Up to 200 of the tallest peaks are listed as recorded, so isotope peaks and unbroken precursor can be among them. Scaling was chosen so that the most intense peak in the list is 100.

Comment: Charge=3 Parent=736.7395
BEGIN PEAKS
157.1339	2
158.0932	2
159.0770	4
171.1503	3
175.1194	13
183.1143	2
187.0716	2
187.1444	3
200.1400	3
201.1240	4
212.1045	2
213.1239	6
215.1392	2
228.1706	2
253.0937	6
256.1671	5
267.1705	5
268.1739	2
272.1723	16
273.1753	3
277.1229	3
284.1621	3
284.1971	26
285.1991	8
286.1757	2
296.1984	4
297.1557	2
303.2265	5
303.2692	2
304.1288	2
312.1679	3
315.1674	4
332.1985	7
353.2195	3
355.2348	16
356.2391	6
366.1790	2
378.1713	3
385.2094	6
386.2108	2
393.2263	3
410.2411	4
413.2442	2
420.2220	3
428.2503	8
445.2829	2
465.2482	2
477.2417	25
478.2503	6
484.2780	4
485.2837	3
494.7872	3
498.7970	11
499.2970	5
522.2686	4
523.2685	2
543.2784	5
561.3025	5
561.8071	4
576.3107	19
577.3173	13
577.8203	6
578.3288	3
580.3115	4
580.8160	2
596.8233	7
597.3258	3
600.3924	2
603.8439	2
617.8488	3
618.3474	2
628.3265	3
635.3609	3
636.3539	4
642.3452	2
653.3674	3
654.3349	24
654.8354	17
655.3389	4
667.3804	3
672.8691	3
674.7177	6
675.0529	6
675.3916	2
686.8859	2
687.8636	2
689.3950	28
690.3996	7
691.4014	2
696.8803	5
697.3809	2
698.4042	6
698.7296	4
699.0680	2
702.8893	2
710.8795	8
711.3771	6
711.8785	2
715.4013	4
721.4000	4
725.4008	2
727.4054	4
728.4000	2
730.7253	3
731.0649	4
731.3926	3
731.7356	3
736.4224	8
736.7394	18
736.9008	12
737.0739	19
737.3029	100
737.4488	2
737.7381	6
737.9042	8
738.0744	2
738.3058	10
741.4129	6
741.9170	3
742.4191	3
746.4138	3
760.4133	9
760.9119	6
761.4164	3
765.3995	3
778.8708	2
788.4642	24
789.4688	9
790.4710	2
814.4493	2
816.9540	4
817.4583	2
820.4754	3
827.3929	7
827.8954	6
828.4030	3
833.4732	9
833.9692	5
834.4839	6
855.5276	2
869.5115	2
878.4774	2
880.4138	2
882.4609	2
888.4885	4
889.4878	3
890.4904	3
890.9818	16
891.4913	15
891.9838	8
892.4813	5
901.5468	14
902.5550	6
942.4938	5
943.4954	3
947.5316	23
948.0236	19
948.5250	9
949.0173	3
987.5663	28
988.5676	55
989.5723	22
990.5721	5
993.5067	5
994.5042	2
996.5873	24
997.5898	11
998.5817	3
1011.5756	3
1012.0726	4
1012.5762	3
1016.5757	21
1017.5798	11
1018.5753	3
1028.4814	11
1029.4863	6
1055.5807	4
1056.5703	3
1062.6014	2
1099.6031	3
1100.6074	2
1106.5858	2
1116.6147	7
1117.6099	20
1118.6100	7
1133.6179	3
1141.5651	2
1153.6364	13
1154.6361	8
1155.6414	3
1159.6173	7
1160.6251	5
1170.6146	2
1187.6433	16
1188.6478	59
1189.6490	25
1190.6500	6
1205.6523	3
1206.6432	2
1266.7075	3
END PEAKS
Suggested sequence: DAKLDK(prop)SQIHDIVLVGGSTR, 90%
Theoretical neutral mass: 2207.1910 Da | Matched intensity: 37% | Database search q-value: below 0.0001 | Species: Homo sapiens | Neutral mass: 2207.197 Da | Stretches of unproven order: D1-A2, S7-Q8, G17-T19
What each peak is: 175.1194 is y1, 420.2220 is y4, 477.2417 is y5, 576.3107 is y6, 689.3950 is y7, 788.4642 is y8, 901.5468 is y9, 1016.5757 is y10, 1153.6364 is y11, 1266.7075 is y12, 741.4129 is y14 2+, 833.4732 is y15 2+, 890.9818 is y16 2+, 947.5316 is y17 2+, 1011.5756 is y18 2+, 674.7177 is y18 3+, 187.0716 is b2, 315.1674 is b3, 428.2503 is b4, 543.2784 is b5, 727.4054 is b6, 942.4938 is b8, 1055.5807 is b9, 596.8233 is b10 2+, 654.3349 is b11 2+, 710.8795 is b12 2+, 760.4133 is b13 2+, 816.9540 is b14 2+, 158.0932 is y1-NH3, 882.4609 is y16-NH3 2+, 297.1557 is b3-H2O, 410.2411 is b4-H2O, 159.0770 is a2, 731.0649 is parent-NH3 3+, 736.7394 is parent 3+, 366.1790 is IHD internal, 413.2442 is LDK(prop) internal, 465.2482 is HDIV internal, 577.3173 is y6 M+1, 597.3258 is b10 2+ M+1, 654.8354 is b11 2+ M+1, 655.3389 is b11 2+ M+2, 675.0529 is y18 3+ M+1, 675.3916 is y18 3+ M+2, 690.3996 is y7 M+1, 691.4014 is y7 M+2, 711.3771 is b12 2+ M+1, 711.8785 is b12 2+ M+2, 731.3926 is parent-NH3 3+ M+1, 737.0739 is parent 3+ M+1, 741.9170 is y14 2+ M+1, 742.4191 is y14 2+ M+2, 760.9119 is b13 2+ M+1, 761.4164 is b13 2+ M+2, 789.4688 is y8 M+1, 790.4710 is y8 M+2, 817.4583 is b14 2+ M+1, 833.9692 is y15 2+ M+1, 891.4913 is y16 2+ M+1, 902.5550 is y9 M+1, 943.4954 is b8 M+1, 1012.0726 is y18 2+ M+1, 1012.5762 is y18 2+ M+2, 1017.5798 is y10 M+1, 1018.5753 is y10 M+2, 1154.6361 is y11 M+1, 1155.6414 is y11 M+2

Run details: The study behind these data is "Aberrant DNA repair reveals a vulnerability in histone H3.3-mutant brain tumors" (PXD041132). Origin (species): Homo sapiens. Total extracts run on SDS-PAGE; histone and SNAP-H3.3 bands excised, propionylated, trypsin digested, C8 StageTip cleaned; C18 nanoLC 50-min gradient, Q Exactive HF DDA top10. Protein cleavage by trypsin. Setup: Q Exactive HF, HCD.